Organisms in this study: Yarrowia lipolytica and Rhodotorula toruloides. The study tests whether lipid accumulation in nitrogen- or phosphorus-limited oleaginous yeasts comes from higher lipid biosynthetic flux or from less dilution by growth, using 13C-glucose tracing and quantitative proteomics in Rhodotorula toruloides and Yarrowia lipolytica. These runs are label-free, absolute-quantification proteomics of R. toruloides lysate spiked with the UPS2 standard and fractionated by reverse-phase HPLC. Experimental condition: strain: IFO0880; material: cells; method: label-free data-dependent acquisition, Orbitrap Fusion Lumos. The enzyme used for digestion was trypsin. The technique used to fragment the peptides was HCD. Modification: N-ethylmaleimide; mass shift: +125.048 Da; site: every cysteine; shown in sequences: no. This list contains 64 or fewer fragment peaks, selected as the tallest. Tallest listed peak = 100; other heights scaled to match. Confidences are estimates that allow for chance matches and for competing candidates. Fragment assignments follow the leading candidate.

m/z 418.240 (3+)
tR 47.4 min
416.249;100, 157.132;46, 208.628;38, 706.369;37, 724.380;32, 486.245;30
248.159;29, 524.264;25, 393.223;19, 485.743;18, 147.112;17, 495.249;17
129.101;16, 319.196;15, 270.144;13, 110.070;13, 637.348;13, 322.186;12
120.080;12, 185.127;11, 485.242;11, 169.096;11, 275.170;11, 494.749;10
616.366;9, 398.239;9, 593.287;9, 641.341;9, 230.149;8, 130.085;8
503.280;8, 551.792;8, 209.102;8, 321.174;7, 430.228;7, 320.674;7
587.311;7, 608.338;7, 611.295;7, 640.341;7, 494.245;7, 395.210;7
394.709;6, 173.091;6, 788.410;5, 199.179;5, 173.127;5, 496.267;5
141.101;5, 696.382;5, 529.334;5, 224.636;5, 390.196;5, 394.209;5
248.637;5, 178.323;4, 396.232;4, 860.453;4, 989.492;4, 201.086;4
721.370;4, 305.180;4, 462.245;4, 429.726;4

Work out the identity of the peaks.
147.112 y1, 248.159 y2, 319.196 y3, 416.249 y4, 208.628 y4^2, 529.334 y5, 616.366 y6, 185.127 b2, 322.186 b3, 393.223 b4, 524.264 b5, 637.348 b6, 724.380 b7, 503.280 b10^2, 129.101 y1-18, 130.085 y1-17, 230.149 y2-18, 398.239 y4-18, 706.369 b7-18, 157.132 a2, 496.267 a5, 696.382 a7, 141.101 int(PA-28), 169.096 int(PA), 173.091 int(AT), 209.102 int(AH), 270.144 int(PAT), 110.070 immonium H

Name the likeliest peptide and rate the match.
1) LAHAMLSIPATK: almost certain, 99%

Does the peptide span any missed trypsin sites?
It has none.